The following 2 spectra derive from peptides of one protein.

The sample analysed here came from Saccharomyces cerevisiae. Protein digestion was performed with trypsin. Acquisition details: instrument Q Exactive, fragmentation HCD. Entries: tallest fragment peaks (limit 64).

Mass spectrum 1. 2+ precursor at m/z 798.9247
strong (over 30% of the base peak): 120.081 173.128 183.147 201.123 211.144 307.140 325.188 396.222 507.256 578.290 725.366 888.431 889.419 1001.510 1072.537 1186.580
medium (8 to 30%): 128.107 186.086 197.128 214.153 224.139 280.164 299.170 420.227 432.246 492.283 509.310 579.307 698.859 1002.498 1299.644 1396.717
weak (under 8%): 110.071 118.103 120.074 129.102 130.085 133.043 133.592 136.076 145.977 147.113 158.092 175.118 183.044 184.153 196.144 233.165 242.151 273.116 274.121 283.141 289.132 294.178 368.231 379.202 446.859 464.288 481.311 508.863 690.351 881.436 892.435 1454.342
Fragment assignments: 120.081 is imm. F, 129.102 is y1-H2O, 130.085 is y1-NH3, 133.043 is imm. C(cam), 136.076 is imm. Y, 147.113 is y1, 158.092 is int(NA-CO), 173.128 is a2, 183.147 is int(PL-CO), 186.086 is int(NA), 201.123 is b2, 211.144 is int(PL), 274.121 is int(LC[+57.0215]), 280.164 is b3-H2O, 289.132 is y2-H2O, 299.170 is int(LNA), 307.140 is y2, 325.188 is int(PLN), 396.222 is int(PLNA), 420.227 is y3, 507.256 is y4, 578.290 is y5, 579.307 is b6-NH3, 690.351 is y12-NH3(2+), 698.859 is y12(2+), 725.366 is y6, 888.431 is y7, 1001.510 is y8, 1072.537 is y9, 1186.580 is y10, 1299.644 is y11, 1396.717 is y12
Candidate peptides:
1. VTPLNALYFASLC[+57.0215]K - 0.99

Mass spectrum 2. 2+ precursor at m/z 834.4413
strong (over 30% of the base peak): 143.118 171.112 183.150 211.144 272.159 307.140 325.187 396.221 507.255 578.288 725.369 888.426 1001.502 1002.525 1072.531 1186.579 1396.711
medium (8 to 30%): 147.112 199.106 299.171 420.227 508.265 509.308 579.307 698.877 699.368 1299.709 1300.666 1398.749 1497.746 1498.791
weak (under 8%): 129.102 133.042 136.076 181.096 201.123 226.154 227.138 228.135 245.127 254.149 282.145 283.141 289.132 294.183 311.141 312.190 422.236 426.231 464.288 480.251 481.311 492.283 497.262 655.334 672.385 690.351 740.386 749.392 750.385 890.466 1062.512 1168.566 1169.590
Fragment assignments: 129.102 is y1-H2O, 133.042 is imm. C(cam), 136.076 is imm. Y, 143.118 is a2, 147.112 is y1, 171.112 is b2, 181.096 is int(TP-H2O), 183.150 is int(PL-CO), 199.106 is int(TP), 201.123 is int(VT), 211.144 is int(PL), 228.135 is int(LN), 254.149 is b3-H2O, 272.159 is b3, 289.132 is y2-H2O, 299.171 is int(LNA), 307.140 is y2, 312.190 is int(TPL), 325.187 is int(PLN), 396.221 is int(PLNA), 420.227 is y3, 426.231 is int(TPLN), 464.288 is b5-H2O, 507.255 is y4, 509.308 is int(PLNAL), 578.288 is y5, 579.307 is b6-NH3, 690.351 is y12-NH3(2+), 698.877 is y12(2+), 725.369 is y6, 740.386 is y13-H2O(2+), 749.392 is y13(2+), 888.426 is y7, 1001.502 is y8, 1072.531 is y9, 1168.566 is y10-H2O, 1186.579 is y10, 1396.711 is y12, 1497.746 is y13
Candidate peptides:
1. AVTPLNALYFASLC[+57.0215]K - 0.99

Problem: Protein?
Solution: Magnesium-activated aldehyde dehydrogenase, cytosolic (ALD6, P54115).

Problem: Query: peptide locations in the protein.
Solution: AVTPLNALYFASLCK (199-213), VTPLNALYFASLCK (200-213).

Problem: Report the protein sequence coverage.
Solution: 15 of 500 residues, which is 3%.